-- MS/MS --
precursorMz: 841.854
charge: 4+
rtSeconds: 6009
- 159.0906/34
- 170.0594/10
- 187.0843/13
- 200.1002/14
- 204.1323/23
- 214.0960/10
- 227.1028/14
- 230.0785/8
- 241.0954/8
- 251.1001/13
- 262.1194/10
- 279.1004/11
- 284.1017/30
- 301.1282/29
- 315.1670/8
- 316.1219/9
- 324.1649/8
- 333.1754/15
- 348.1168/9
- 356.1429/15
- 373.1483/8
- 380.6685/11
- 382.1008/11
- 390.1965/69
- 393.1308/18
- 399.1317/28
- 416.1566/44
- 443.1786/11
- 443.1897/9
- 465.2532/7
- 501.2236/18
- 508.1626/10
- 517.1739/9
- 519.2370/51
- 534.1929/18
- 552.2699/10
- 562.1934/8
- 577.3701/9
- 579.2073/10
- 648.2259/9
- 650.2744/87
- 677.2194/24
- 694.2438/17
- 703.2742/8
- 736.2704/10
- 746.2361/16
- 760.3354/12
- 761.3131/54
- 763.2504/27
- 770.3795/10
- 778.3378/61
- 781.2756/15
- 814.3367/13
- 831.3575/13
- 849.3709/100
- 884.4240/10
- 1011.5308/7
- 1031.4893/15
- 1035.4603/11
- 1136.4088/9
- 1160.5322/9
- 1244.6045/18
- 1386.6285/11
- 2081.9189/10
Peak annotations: 204.1323 [y2 +GK]; 333.1754 [y3 +E]; 390.1965 [y4 +G]; 519.2370 [y5 +E]; 650.2744 [y6 +M]; 778.3378 [y7 +Q]; 849.3709 [y8 +A]; 1035.4603 [y9 +W]; 2081.9189 [y18]; 301.1282 [b2 +WN]; 416.1566 [b3 +D]; 694.2438 [b5 +YD]; 781.2756 [b6 +S]; 1136.4088 [b9 +PEE]; 315.1670 [y3-H2O]; 501.2236 [y5-H2O]; 760.3354 [y7-H2O]; 761.3131 [y7-NH3]; 380.6685 [y7-H2O²⁺]; 831.3575 [y8-H2O]; 284.1017 [b2-NH3]; 399.1317 [b3-NH3]; 562.1934 [b4-NH3]; 677.2194 [b5-NH3]; 200.1002 [AQ internal]; 227.1028 [PE internal]; 230.0785 [ND internal]; 262.1194 [FN internal]; 324.1649 [SHV internal]; 356.1429 [PEE internal]; 443.1786 [SPEE internal]; 508.1626 [NDYD internal]; 159.0906 [Imm-W]
Rank 1: WNDYDSPEEFNFASHVLDYWAQMEGEGK [99%]
Mods: none; Chemical formula: C152H202N36O50S; Calculated mass: 3363.4091 Da; Intensity explained: 71%; Bond coverage: 14 of 27; Residues the ladder does not order: W1-N2, Y4-D5, P7-E9, N11-Y19, G27-K28

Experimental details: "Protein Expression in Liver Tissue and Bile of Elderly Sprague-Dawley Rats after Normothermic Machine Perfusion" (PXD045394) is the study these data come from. The material is from Rattus norvegicus. Protease for the digest: trypsin. MS/MS acquired on impact II.